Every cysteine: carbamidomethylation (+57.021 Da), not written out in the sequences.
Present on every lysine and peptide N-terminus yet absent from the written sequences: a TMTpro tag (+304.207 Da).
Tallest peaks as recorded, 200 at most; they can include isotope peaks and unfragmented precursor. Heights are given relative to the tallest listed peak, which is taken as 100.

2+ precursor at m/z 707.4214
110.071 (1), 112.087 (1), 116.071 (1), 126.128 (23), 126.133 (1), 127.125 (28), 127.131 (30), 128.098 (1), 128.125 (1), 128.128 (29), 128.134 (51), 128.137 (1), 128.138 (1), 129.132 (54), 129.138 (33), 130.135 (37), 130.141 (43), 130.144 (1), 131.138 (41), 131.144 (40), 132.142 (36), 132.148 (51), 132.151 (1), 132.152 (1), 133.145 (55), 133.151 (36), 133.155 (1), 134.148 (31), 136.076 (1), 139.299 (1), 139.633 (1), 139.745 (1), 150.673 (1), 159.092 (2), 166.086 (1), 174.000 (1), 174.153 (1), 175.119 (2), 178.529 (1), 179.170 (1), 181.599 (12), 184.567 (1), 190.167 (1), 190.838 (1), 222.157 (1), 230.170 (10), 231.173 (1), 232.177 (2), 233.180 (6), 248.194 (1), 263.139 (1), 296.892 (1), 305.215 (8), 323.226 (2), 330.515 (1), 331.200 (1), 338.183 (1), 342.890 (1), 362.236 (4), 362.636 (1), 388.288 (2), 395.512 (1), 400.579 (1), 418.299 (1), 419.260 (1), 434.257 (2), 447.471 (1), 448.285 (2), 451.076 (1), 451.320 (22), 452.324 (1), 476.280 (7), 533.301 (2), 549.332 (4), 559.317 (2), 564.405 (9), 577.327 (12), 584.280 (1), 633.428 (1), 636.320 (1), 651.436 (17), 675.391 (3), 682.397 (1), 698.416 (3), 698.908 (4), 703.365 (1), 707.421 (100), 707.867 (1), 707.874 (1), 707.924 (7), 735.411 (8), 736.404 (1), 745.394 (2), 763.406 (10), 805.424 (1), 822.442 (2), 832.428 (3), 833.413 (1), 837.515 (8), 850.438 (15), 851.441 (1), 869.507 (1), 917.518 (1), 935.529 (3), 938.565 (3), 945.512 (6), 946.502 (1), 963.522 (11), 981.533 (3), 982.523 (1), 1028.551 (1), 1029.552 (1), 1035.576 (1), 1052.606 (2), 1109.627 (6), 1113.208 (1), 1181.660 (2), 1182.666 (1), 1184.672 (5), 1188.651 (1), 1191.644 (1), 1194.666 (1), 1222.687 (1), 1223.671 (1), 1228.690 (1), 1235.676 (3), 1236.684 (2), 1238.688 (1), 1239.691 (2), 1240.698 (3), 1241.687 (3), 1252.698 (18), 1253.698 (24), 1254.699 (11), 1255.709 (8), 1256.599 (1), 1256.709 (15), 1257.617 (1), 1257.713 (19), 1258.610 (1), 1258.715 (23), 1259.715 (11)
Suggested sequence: GNTWSLK [99%]
Chemical formula: C52[13C]14H106N12[15N]4O17
Precursor error: +0.7 ppm
Source protein: Lysosomal acid lipase/cholesteryl ester hydrolase (Lipa, Q9Z0M5)
Residues: 120-126
Neutral mass: 1412.828 Da
Order taken from the database: none
Fragment ions:
mz,ion
707.421,parent^2+
133.145,tag reporter
129.132,tag reporter
128.134,tag reporter
132.148,tag reporter
130.141,tag reporter
131.138,tag reporter
131.144,tag reporter
130.135,tag reporter
133.151,tag reporter
132.142,tag reporter
129.138,tag reporter
134.148,tag reporter
127.131,tag reporter
128.128,tag reporter
127.125,tag reporter
126.128,tag reporter
451.320,y1
651.436,y3
850.438,b5
577.327,b3
963.522,b6
763.406,b4
564.405,y2
305.215,tag ion
735.411,a4
837.515,y4
707.924,parent^2+ 13C
476.280,b2
945.512,b6-H2O
362.236,b1
698.908,parent-NH3^2+
549.332,a3
938.565,y5
698.416,parent-H2O^2+
832.428,b5-H2O
935.529,a6
1052.606,y6
559.317,b3-H2O
822.442,a5
745.394,b4-H2O
448.285,a2
159.092,immonium W
452.324,y1 13C
128.125,tag reporter
851.441,b5 13C
128.138,tag reporter
132.152,tag reporter
133.155,tag reporter
1035.576,y6-NH3
833.413,b5-NH3
946.502,b6-NH3
633.428,y3-H2O
736.404,a4 13C
419.260,y4^2+
126.133,tag reporter
128.137,tag reporter
132.151,tag reporter
130.144,tag reporter

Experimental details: The biological material was derived from Mus musculus. Experimental condition: material: liver; mixed channels: liver from 8 mouse strains (129S1/SvImJ, A/J, C57BL/6J, CAST/EiJ, NOD/ShiLtJ, NZO/HlLtJ, PWK/PhJ, WSB/EiJ). The proteins had been digested by trypsin. Instrument and fragmentation method: Orbitrap Eclipse, HCD.